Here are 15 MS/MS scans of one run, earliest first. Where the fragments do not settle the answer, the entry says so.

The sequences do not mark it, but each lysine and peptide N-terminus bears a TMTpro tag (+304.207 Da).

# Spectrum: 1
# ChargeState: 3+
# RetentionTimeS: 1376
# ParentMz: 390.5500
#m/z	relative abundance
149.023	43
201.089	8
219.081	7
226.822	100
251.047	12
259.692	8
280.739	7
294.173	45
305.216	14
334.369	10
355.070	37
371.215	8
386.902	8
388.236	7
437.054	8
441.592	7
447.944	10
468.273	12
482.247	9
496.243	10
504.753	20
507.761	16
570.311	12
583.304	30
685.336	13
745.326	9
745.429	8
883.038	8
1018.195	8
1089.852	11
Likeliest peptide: YDAQGRR
Probability correct: 0.50
Fragment annotation: 294.173 -> y5^2, 583.304 -> b2, 305.216 -> cleaved tag, 685.336 -> y6-NH3, 468.273 -> b1, 570.311 -> y5-NH3, 371.215 -> y3-NH3, 388.236 -> y3

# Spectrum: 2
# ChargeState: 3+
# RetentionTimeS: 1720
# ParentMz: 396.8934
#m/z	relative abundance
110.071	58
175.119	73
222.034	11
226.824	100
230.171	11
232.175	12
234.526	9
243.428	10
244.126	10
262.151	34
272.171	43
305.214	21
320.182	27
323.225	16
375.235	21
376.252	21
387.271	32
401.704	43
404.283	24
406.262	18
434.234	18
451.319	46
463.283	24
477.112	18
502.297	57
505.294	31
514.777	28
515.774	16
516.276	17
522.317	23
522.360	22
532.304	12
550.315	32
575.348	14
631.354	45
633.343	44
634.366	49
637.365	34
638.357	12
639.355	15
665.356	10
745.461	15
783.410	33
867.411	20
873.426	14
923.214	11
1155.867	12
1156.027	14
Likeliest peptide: TGSHDIVR
Probability correct: 0.90
Molecular formula: C44[13C]7H86N14[15N]2O16
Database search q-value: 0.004
Fragment annotation: 175.119 -> y1, 110.071 -> imm. H, 502.297 -> y4, 401.704 -> b5^2, 783.410 -> y7, 387.271 -> y3, 550.315 -> b3, 320.182 -> y5^2, 463.283 -> b2, 522.317 -> a3, 305.214 -> cleaved tag, 406.262 -> b1, 639.355 -> y5, 532.304 -> b3-H2O

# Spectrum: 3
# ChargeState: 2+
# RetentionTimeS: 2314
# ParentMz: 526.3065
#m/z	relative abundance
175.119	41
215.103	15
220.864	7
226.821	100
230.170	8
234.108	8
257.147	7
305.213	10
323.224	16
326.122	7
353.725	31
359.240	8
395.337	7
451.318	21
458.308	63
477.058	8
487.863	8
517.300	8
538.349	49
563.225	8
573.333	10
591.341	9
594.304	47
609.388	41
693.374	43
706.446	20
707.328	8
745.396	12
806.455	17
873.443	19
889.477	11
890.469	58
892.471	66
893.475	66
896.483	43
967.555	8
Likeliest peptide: SSDVLAR
Probability correct: 0.80
Fragment annotation: 458.308 -> y4, 594.304 -> b3, 693.374 -> b4, 175.119 -> y1, 806.455 -> b5, 573.333 -> y5, 305.213 -> cleaved tag, 517.300 -> p-H2O^2, 359.240 -> y3

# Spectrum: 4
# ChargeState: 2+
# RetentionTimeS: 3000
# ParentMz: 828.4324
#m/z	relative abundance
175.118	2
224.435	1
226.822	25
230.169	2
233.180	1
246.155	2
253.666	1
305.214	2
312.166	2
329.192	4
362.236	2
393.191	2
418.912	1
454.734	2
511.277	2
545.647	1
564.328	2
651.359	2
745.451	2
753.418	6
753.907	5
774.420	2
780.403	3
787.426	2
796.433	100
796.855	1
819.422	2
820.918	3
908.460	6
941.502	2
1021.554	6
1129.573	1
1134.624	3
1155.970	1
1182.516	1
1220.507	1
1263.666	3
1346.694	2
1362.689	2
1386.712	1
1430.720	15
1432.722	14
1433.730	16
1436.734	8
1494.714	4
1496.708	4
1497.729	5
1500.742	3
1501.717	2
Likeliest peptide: GTTSEQIIEM[+15.9949]AR
Probability correct: 0.90
Molecular formula: C62[13C]7H119N17[15N]2O25S
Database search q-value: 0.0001
Fragment annotation: 796.433 -> p-CH4SO^2, 908.460 -> b6, 1021.554 -> b7, 329.192 -> y3-CH4SO, 1263.666 -> b9, 780.403 -> b5, 1134.624 -> b8, 305.214 -> cleaved tag, 246.155 -> y2, 175.118 -> y1, 362.236 -> b1, 941.502 -> y8-CH4SO, 393.191 -> y3, 819.422 -> p-H2O^2, 564.328 -> b3, 651.359 -> b4, 1129.573 -> y10-CH4SO

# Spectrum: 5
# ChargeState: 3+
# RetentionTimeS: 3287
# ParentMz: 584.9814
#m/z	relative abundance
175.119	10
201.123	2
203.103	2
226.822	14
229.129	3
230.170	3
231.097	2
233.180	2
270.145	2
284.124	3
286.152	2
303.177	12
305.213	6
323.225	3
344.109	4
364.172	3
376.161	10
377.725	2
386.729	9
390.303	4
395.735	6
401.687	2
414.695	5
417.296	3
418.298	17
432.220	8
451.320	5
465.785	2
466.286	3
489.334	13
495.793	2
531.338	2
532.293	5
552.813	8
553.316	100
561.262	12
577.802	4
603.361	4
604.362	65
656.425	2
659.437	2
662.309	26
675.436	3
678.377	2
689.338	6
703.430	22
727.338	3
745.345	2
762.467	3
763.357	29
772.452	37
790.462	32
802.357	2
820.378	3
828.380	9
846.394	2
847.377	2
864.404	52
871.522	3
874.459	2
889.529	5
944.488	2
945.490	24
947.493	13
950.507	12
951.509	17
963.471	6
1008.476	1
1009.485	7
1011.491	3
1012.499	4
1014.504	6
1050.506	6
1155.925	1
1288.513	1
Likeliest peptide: IADVSVTTTEEQR
Probability correct: 0.99
Molecular formula: C67[13C]7H126N18[15N]2O28
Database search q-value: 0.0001
Fragment annotation: 604.362 -> b3, 864.404 -> y7, 772.452 -> b5-H2O, 790.462 -> b5, 763.357 -> y6, 662.309 -> y5, 703.430 -> b4, 418.298 -> b1, 489.334 -> b2, 561.262 -> y4, 303.177 -> y2, 175.119 -> y1, 432.220 -> y3, 1050.506 -> y9, 963.471 -> y8, 305.213 -> cleaved tag, 889.529 -> b6, 390.303 -> a1, 871.522 -> b6-H2O, 762.467 -> a5, 675.436 -> a4, 846.394 -> y7-H2O, 745.345 -> y6-H2O, 203.103 -> internal TT, 201.123 -> internal VT, 286.152 -> y2-NH3, 231.097 -> internal TE, 847.377 -> y7-NH3

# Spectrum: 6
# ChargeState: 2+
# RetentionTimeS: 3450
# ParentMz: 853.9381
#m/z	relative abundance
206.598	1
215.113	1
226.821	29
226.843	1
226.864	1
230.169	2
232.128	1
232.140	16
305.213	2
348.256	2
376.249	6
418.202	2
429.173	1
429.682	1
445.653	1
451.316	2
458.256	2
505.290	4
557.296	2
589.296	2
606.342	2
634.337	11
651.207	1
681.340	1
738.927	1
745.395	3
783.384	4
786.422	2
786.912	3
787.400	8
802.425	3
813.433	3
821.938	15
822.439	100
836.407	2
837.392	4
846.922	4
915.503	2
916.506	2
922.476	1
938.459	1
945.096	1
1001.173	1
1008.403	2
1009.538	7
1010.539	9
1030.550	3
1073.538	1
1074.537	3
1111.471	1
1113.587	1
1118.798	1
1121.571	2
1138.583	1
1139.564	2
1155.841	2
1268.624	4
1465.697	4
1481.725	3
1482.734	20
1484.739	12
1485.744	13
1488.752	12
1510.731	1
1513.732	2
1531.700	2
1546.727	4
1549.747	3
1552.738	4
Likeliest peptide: AEEPALNM[+15.9949]LADGR
Probability correct: 0.90
Molecular formula: C65[13C]7H120N18[15N]2O25S
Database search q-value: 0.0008
Fragment annotation: 232.140 -> y2, 821.938 -> p-CH4SO^2, 634.337 -> b3, 1010.539 -> y10-CH4SO+i, 1009.538 -> y10-CH4SO, 376.249 -> b1, 505.290 -> b2, 802.425 -> b5, 606.342 -> a3, 305.213 -> cleaved tag, 348.256 -> a1, 915.503 -> b6, 418.202 -> y4, 1138.583 -> y11-CH4SO, 1073.538 -> y10, 215.113 -> y2-NH3

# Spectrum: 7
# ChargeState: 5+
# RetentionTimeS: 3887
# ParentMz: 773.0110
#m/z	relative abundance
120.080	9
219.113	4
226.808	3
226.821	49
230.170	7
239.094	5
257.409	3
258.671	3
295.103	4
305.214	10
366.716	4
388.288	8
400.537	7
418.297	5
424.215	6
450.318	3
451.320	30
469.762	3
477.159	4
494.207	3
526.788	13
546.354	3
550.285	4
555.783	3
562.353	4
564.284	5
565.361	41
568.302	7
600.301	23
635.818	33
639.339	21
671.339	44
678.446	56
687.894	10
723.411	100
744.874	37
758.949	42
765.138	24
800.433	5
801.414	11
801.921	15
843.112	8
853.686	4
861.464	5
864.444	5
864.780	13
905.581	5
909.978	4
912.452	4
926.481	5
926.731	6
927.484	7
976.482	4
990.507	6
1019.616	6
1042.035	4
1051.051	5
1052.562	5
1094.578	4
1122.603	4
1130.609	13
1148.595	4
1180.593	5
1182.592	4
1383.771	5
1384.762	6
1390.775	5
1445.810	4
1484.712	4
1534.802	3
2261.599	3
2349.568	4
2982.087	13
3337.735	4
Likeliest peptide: RGAFAMGGM[+15.9949]AAFIPSKDEEHNNQVLNK
Probability correct: 0.99
Molecular formula: C150[13C]21H273N41[15N]6O49S2
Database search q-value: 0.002
Fragment annotation: 678.446 -> y3, 671.339 -> b11^2, 565.361 -> y2, 744.874 -> b12^2, 635.818 -> b10^2, 451.320 -> y1, 600.301 -> b9^2, 801.921 -> b13^2+i, 526.788 -> b8^2, 864.780 -> b19^3+i, 1130.609 -> y14^2, 801.414 -> b13^2, 305.214 -> cleaved tag, 120.080 -> imm. F, 990.507 -> internal PSKDEE, 1019.616 -> y6, 864.444 -> b19^3, 905.581 -> y5, 861.464 -> internal PSKDE, 1052.562 -> b8, 469.762 -> b6^2, 494.207 -> internal HNNQ

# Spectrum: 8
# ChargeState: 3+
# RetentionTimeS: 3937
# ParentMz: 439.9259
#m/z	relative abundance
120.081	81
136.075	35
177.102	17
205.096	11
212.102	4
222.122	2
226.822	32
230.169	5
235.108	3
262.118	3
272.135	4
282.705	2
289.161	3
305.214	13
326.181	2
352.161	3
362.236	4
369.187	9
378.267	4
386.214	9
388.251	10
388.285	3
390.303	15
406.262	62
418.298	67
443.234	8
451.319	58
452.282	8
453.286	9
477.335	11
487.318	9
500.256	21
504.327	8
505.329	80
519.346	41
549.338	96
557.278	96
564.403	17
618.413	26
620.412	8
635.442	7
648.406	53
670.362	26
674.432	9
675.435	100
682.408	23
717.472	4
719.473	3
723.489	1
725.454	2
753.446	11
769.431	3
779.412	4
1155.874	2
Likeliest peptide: IMVLGGGPNR
Probability correct: 0.99
Molecular formula: C51[13C]7H101N15[15N]2O15S
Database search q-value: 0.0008
Fragment annotation: 549.338 -> b2, 557.278 -> y6, 418.298 -> b1, 648.406 -> b3, 670.362 -> y7, 500.256 -> y5, 390.303 -> a1, 305.214 -> cleaved tag, 386.214 -> y3, 369.187 -> y3-NH3, 443.234 -> y4, 620.412 -> a3, 272.135 -> y2-NH3, 212.102 -> internal GGP, 769.431 -> y8, 289.161 -> y2, 222.122 -> y4^2

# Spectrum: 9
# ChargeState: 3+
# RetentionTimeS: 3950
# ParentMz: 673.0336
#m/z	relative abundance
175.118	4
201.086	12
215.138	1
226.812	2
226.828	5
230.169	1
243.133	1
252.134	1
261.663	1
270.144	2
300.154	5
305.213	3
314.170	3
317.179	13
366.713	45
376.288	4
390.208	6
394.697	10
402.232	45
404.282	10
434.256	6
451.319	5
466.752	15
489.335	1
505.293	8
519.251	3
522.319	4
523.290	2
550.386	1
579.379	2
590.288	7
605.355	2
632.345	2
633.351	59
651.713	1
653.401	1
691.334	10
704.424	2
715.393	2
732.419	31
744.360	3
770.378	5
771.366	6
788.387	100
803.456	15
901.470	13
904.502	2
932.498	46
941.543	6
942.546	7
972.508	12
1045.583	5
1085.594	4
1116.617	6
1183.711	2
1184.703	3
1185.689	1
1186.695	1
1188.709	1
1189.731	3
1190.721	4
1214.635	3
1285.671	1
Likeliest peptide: EAQVAELAIPTAESQR
Probability correct: 0.99
Molecular formula: C80[13C]7H146N22[15N]2O30
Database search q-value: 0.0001
Fragment annotation: 788.387 -> y7, 633.351 -> b3, 932.498 -> b6, 732.419 -> b4, 803.456 -> b5, 901.470 -> y8, 972.508 -> y9, 201.086 -> internal AE, 394.697 -> y7^2, 691.334 -> y6, 505.293 -> b2, 590.288 -> y5, 1116.617 -> b8, 390.208 -> y3, 434.256 -> b1, 771.366 -> y7-NH3, 770.378 -> y7-H2O, 1045.583 -> b7, 300.154 -> internal VAE, 175.118 -> y1, 1085.594 -> y10, 314.170 -> internal AEL, 305.213 -> cleaved tag, 1214.635 -> y11, 519.251 -> y4, 605.355 -> a3, 715.393 -> b4-NH3, 904.502 -> a6, 704.424 -> a4, 270.144 -> internal PTA, 252.134 -> internal PTA-H2O, 243.133 -> internal EL, 1285.671 -> y12, 215.138 -> internal EL-CO

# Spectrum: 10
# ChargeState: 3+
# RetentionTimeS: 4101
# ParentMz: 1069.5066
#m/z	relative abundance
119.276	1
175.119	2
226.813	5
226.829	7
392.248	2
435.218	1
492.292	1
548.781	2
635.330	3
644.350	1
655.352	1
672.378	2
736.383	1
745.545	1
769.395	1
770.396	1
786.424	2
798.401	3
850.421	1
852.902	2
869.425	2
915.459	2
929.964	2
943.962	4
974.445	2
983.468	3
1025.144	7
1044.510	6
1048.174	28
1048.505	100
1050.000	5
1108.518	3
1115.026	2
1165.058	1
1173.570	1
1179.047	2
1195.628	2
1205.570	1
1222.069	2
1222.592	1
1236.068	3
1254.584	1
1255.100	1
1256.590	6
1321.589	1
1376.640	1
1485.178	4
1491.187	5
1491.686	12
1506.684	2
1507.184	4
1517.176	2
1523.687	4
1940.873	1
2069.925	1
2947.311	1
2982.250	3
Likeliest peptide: SNEYANLVGGERYEPDEENPM[+15.9949]LGFR
Probability correct: 0.90
Molecular formula: C132[13C]7H209N35[15N]2O48S
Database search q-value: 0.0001
Fragment annotation: 1048.505 -> p-CH4SO^3+i, 1048.174 -> p-CH4SO^3, 1256.590 -> y11-CH4SO, 1044.510 -> y9-CH4SO, 1050.000 -> b16^2, 943.962 -> b14^2, 798.401 -> b4, 1236.068 -> b19^2, 635.330 -> b3, 983.468 -> b6, 1108.518 -> y9, 1195.628 -> b8, 786.424 -> y7-CH4SO, 175.119 -> y1, 1179.047 -> b18^2, 869.425 -> b5, 672.378 -> y6-CH4SO, 392.248 -> b1, 736.383 -> y6, 770.396 -> a4, 492.292 -> y4, 850.421 -> y7

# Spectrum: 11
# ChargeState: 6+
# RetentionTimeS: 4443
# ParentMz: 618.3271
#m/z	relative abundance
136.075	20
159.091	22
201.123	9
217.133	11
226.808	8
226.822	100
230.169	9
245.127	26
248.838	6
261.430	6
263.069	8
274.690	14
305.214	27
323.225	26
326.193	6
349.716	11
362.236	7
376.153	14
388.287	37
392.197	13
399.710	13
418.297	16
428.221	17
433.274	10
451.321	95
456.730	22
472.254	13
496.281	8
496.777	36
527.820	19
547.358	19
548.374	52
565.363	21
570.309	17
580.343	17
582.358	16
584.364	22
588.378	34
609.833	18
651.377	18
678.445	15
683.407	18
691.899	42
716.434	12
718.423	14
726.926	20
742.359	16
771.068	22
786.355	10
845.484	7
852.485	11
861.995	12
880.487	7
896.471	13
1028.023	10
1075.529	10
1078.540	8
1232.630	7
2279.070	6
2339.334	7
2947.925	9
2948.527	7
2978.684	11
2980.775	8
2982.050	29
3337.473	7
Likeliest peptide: GAFAM[+15.9949]GGMAAFIPSKDEEHNNQVLNK
Probability correct: 0.90
Molecular formula: C144[13C]21H261N37[15N]6O48S2
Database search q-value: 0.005
Fragment annotation: 451.321 -> y1, 305.214 -> cleaved tag, 565.363 -> y2, 651.377 -> b4, 580.343 -> b3, 678.445 -> y3, 433.274 -> b2, 362.236 -> b1

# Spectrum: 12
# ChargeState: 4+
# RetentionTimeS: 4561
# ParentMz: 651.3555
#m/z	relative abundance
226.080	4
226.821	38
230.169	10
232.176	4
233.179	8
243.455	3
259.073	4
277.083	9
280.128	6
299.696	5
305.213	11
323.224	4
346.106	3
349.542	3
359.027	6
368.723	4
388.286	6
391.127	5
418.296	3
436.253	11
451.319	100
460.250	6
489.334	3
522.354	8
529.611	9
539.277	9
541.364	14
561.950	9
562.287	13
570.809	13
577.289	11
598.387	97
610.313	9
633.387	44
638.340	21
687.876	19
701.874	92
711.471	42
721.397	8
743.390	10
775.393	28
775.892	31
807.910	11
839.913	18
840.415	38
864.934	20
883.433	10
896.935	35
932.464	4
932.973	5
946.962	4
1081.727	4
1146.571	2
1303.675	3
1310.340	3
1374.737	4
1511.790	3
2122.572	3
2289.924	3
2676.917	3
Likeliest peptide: FQRPYGSYVM[+15.9949]ENVLFK
Probability correct: 0.99
Molecular formula: C109[13C]14H186N24[15N]4O31S
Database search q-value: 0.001
Fragment annotation: 451.319 -> y1, 598.387 -> y2, 701.874 -> b9^2, 711.471 -> y3, 896.935 -> b12^2, 775.892 -> b10^2+i, 775.393 -> b10^2, 839.913 -> b11^2, 570.809 -> b7^2, 305.213 -> cleaved tag, 277.083 -> internal M[+15.9949]E, 299.696 -> y2^2, 391.127 -> internal M[+15.9949]EN, 259.073 -> internal M[+15.9949]E-H2O, 368.723 -> b3^2, 1303.675 -> b8

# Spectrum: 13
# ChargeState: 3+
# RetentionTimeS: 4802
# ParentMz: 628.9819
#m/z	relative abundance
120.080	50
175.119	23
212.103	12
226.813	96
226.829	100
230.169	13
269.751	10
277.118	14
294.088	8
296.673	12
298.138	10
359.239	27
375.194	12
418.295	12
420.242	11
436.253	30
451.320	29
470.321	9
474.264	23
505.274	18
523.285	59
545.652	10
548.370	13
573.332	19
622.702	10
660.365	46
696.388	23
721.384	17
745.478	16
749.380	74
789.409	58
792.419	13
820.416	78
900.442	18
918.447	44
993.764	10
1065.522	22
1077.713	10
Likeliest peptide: MSPEAFEESVDAIR
Probability correct: 0.99
Molecular formula: C75[13C]7H130N18[15N]2O28S
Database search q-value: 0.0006
Fragment annotation: 820.416 -> b5, 749.380 -> b4, 523.285 -> b2, 789.409 -> y7, 120.080 -> imm. F, 660.365 -> y6, 918.447 -> y8, 436.253 -> b1, 359.239 -> y3, 474.264 -> y4, 175.119 -> y1, 1065.522 -> y9, 573.332 -> y5, 505.274 -> b2-H2O, 900.442 -> y8-H2O, 721.384 -> a4, 277.118 -> internal FE, 792.419 -> a5, 298.138 -> internal PEA

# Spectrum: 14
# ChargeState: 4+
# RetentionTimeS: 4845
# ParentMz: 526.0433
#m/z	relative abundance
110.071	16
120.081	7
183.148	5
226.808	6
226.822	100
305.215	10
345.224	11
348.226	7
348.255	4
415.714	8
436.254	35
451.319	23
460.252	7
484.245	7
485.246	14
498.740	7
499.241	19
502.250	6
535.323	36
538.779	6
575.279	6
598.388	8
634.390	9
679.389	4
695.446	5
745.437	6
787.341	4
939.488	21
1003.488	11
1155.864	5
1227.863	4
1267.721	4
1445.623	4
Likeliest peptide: MVVTLIHPIAM[+15.9949]DDGLR
Probability correct: 0.90
Molecular formula: C86[13C]7H158N22[15N]2O26S2
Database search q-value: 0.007
Fragment annotation: 535.323 -> b2, 436.254 -> b1, 939.488 -> y9-CH4SO, 110.071 -> imm. H, 1003.488 -> y9, 345.224 -> y3, 305.215 -> cleaved tag, 634.390 -> b3, 460.252 -> y4, 502.250 -> y9^2, 575.279 -> y5

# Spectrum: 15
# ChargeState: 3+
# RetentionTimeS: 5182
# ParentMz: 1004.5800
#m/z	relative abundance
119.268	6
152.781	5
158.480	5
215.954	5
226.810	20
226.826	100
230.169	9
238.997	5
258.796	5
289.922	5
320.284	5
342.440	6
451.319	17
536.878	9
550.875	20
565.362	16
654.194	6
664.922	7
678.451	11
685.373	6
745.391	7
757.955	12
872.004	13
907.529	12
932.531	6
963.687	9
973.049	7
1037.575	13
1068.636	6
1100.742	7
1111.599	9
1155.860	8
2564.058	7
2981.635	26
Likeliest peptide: KIIHPMGEIDAMEFLINK
Probability correct: 0.99
Molecular formula: C119[13C]21H230N26[15N]6O35S2
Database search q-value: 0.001
Fragment annotation: 550.875 -> b4^2, 451.319 -> y1, 565.362 -> y2, 872.004 -> b10^2, 1037.575 -> b13^2, 757.955 -> b8^2, 907.529 -> b11^2, 678.451 -> y3, 963.687 -> b3, 1100.742 -> b4, 664.922 -> b6^2, 973.049 -> b12^2

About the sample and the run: The enzyme used for digestion was trypsin. Data acquired on Orbitrap Fusion Lumos.